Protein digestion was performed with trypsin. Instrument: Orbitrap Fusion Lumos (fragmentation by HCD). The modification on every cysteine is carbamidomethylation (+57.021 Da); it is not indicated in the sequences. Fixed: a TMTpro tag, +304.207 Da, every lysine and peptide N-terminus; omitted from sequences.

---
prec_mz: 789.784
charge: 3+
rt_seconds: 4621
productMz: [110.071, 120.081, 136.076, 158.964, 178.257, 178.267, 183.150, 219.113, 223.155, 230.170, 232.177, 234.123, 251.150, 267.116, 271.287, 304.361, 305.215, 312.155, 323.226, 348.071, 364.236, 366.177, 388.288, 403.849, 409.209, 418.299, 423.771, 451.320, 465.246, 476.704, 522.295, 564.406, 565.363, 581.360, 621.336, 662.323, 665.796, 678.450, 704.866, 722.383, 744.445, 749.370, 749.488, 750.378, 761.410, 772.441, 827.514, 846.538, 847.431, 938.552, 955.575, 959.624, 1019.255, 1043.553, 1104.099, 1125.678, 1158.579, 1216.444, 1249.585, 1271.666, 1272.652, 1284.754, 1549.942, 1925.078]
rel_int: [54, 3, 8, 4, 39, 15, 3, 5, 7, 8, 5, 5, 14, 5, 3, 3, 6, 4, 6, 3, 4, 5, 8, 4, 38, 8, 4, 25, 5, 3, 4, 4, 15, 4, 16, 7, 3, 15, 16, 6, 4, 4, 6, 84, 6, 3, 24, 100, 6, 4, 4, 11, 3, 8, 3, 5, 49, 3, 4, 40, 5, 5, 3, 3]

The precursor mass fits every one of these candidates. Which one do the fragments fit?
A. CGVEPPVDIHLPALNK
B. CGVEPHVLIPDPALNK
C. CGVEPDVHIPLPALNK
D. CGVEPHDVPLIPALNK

Answer: A
How many b and y ions match? 16 for A, 11 for B, 13 for C and 13 for D.

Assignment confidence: confident
Marked peaks: y5 (846.538) | b4 (750.378) | immonium H (110.071) | b8 (1158.579) | b9 (1271.666) | int(PPVD) (409.209) | y1 (451.320) | b3 (621.336) | b10++ (704.866) | y3 (678.450) | y2 (565.363) | int(IH) (251.150) | y6 (959.624) | b7 (1043.553) | int(IH-CO) (223.155) | y4 (749.488) | tag ion (305.215) | b5 (847.431) | b11++ (761.410) | a4 (722.383) | b1 (465.246) | int(DIH) (366.177) | int(IHL) (364.236) | y5++ (423.771) | int(PVD) (312.155) | int(PPVDI) (522.295)